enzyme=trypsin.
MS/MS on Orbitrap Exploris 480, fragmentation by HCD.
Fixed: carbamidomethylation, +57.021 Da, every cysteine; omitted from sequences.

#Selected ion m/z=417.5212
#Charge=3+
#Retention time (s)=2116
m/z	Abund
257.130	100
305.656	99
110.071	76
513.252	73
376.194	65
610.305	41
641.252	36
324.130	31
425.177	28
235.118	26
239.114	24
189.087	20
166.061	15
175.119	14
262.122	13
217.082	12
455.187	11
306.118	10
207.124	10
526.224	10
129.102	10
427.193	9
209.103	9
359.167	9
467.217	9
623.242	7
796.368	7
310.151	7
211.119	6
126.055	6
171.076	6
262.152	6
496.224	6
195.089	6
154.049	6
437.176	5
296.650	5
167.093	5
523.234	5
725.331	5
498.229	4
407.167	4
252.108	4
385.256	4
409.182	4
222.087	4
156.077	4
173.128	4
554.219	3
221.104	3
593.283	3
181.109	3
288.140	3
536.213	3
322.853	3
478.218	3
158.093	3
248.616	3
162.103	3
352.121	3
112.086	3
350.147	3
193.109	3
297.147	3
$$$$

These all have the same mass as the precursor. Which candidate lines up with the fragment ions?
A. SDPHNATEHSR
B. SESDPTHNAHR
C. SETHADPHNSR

C, i.e. SETHADPHNSR.

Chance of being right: 99%
Peak labels: 110.071 [immonium H]; 112.086 [immonium R-NH3]; 158.093 [y1-NH3]; 175.119 [y1]; 181.109 [internal HA-CO]; 189.087 [a2]; 207.124 [internal PH-CO]; 209.103 [internal HA]; 211.119 [internal TH-CO]; 217.082 [b2]; 221.104 [internal TH-H2O]; 235.118 [internal PH]; 239.114 [internal TH]; 248.616 [y4-NH3++]; 252.108 [internal HN]; 257.130 [y4++]; 262.152 [y2]; 296.650 [y5-H2O++]; 305.656 [y5++]; 310.151 [internal THA]; 324.130 [internal HAD]; 350.147 [internal DPH]; 359.167 [y3-NH3]; 376.194 [y3]; 425.177 [internal THAD]; 427.193 [a4]; 437.176 [b4-H2O]; 455.187 [b4]; 467.217 [y8++]; 496.224 [y4-NH3]; 498.229 [a5]; 513.252 [y4]; 526.224 [b5]; 593.283 [y5-NH3]; 610.305 [y5]; 623.242 [b6-H2O]; 641.252 [b6]; 725.331 [y6]; 796.368 [y7]